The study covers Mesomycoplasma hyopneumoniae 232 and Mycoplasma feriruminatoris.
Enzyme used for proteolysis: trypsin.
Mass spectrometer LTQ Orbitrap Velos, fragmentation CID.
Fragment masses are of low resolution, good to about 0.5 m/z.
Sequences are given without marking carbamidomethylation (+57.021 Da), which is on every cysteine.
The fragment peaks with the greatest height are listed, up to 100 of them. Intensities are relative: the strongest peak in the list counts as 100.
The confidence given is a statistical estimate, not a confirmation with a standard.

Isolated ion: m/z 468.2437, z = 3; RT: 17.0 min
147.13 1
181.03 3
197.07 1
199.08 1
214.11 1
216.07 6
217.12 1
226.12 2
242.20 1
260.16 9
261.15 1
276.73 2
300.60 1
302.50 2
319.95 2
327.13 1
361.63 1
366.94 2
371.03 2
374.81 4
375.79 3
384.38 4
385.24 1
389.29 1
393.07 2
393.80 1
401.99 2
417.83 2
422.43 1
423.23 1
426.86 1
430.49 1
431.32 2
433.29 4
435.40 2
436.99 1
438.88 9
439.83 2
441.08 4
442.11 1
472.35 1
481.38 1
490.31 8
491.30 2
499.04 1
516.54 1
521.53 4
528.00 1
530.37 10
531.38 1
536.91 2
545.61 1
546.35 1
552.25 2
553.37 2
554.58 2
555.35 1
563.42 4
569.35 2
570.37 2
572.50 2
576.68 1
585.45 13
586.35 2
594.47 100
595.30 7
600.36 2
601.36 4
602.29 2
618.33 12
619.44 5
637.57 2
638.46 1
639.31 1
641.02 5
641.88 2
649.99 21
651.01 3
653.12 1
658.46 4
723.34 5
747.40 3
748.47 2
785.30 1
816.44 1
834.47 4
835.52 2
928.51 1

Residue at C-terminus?
Lysine (K).

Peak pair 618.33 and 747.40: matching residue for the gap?
It works out to 129.07, which fits glutamate (E) (residue mass 129.04).

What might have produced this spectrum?
SQKPQSEQTEIK
How sure: 0.99

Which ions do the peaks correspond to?
216.07 (b2) | 260.16 (y2) | 417.83 (y7^2+) | 490.31 (y4) | 491.30 (y4 M+1) | 530.37 (y9^2+) | 569.35 (b5) | 572.50 (b10^2+) | 585.45 (y10-18^2+) | 594.47 (y10^2+) | 600.36 (y5-18) | 601.36 (y5-17) | 618.33 (y5) | 619.44 (y5 M+1) | 658.46 (y11^2+) | 747.40 (y6) | 748.47 (y6 M+1) | 834.47 (y7) | 835.52 (y7 M+1)

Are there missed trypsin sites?
No site was missed.

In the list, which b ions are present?
b2, b5 and b10.

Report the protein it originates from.
P146 adhesin like-protein, p97 paralog (p146, Q5ZZM3, Mesomycoplasma hyopneumoniae), residues 338 to 349.

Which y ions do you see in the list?
y2, y4, y5, y6, y7, y9, y10 and y11.